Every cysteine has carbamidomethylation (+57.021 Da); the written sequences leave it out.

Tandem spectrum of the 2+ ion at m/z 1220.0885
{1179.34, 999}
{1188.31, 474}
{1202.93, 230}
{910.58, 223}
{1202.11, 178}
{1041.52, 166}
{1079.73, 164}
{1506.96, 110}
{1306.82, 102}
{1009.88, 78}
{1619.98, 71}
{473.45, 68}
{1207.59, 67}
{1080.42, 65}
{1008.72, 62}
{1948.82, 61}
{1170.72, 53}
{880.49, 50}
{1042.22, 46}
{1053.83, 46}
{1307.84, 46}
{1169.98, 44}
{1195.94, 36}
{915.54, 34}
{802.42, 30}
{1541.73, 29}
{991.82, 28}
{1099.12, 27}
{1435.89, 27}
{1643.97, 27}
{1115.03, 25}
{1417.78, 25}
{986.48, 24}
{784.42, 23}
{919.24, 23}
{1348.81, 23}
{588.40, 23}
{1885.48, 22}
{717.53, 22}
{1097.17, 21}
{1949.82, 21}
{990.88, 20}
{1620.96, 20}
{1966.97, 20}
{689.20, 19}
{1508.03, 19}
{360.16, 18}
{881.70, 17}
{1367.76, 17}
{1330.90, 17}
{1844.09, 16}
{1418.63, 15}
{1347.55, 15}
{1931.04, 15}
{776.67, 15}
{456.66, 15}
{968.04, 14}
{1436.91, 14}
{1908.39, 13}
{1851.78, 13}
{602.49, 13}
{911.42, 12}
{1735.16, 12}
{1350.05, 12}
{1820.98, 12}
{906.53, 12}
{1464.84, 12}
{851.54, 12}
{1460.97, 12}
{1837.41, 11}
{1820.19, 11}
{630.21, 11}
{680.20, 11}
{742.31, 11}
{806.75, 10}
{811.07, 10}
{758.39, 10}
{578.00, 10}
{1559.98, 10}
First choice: [Acetyl]-SLDM[Oxidation]DSIIAEVKAQYEDIANR - 0.85
PTMs: acetylation on the N-terminus and oxidation on M4
Formula: C103H167N27O39S
Monoisotopic mass: 2438.1635 Da
Share of listed intensity explained: 33%
Cleavages seen: 14 of 20
From protein: Keratin, type II cytoskeletal 8 (KRT8, P05787)
Organism: Homo sapiens
Residues the ladder does not order: S1-L2, M4-D5, S6-I7, I18-R21
Matched peaks: 473.45 (y4), 588.40 (y5), 717.53 (y6), 802.42 (b7-H2O), 880.49 (y7), 910.58 (y16 2+), 915.54 (b8-H2O), 986.48 (b9-H2O), 1008.72 (y8), 1041.52 (y18 2+), 1079.73 (y9), 1099.12 (y19 2+), 1207.59 (y10), 1306.82 (y11), 1307.84 (y11 iso1), 1417.78 (y12-H2O), 1418.63 (y12-H2O iso1), 1435.89 (y12), 1436.91 (y12 iso1), 1506.96 (y13), 1508.03 (y13 iso1), 1541.73 (b14-H2O), 1619.98 (y14), 1620.96 (y14 iso1), 1966.97 (b17)

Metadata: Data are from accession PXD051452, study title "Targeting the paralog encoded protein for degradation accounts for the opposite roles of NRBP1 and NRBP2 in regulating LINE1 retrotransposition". The biological source of the sample is Homo sapiens. Digestion: trypsin. Fragments were measured at unit resolution, so match them within 0.5 m/z.